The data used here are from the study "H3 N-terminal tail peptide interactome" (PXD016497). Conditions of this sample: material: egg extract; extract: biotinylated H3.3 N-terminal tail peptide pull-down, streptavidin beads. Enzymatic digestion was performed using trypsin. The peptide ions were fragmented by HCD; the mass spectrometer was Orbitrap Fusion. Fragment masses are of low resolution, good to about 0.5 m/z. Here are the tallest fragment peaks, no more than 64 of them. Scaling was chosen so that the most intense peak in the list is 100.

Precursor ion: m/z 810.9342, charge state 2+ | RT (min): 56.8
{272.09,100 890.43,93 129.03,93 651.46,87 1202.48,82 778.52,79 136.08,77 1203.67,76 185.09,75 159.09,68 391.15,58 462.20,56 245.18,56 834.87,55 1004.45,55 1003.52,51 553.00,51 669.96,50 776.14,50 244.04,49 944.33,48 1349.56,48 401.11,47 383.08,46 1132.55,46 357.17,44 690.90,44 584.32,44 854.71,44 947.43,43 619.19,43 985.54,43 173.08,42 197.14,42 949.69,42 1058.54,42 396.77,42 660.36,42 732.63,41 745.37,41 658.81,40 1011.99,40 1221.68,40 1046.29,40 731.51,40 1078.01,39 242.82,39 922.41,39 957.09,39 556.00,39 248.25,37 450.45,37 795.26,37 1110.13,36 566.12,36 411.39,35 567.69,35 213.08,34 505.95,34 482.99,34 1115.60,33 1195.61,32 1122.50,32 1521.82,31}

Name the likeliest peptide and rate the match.
SALFAQLNQGETITK
Match probability: 0.99

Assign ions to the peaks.
y2 at 248.25, y4 at 462.20, y7 at 776.14, y8 at 890.43, y9 at 1003.52, y11 at 1202.48, y12 at 1349.56, b2 at 159.09, b3 at 272.09, y1-H2O at 129.03, b4-H2O at 401.11, a3 at 244.04, y11 isotope at 1203.67

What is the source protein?
Cyclase associated actin cytoskeleton regulatory protein 2 L homeolog isoform X1 (cap2.L, A0A8J0VMQ7), residues 289 to 303.

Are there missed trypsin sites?
No site was missed.